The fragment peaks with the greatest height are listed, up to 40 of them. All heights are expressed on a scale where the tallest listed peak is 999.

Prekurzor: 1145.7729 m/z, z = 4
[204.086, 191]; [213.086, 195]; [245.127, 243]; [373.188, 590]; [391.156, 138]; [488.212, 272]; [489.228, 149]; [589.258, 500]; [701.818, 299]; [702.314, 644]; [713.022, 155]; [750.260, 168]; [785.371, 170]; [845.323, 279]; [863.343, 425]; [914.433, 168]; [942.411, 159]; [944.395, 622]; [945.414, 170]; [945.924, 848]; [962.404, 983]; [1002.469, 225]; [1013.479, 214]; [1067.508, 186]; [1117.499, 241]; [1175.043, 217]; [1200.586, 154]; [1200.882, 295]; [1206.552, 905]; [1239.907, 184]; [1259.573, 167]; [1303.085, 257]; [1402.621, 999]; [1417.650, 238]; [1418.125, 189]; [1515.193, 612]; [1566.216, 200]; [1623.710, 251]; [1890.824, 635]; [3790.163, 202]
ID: SESGEEMLVPFQDTPVEVEQNTELPDYLPEDESPTKEQDK selected as M+1
Probability: 85%
Elemental formula: C196H300N46O78S
From protein: Armadillo repeat-containing protein 1 (ARMC1, Q9NVT9)
Species: Homo sapiens
Peak assignments: 213.086 is internal PD | 245.127 is internal PF | 391.156 is internal FQD | 488.212 is internal PFQD | 489.228 is internal LPDY | 589.258 is internal PFQDT | 701.818 is y12^2+ | 702.314 is y12^2+ iso1 | 750.260 is b7 | 845.323 is b8-18 | 863.343 is b8 | 914.433 is y8-18 | 944.395 is b9-18 | 945.924 is y16^2+ | 962.404 is b9 | 1002.469 is y17^2+ | 1117.499 is y19^2+ | 1206.552 is b11 | 1303.085 is y22^2+ | 1402.621 is y12 | 1515.193 is y26^2+ | 1890.824 is y16

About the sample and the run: The biological source of the sample is Homo sapiens. Proteins were proteolysed with trypsin. MS/MS fragmentation: HCD.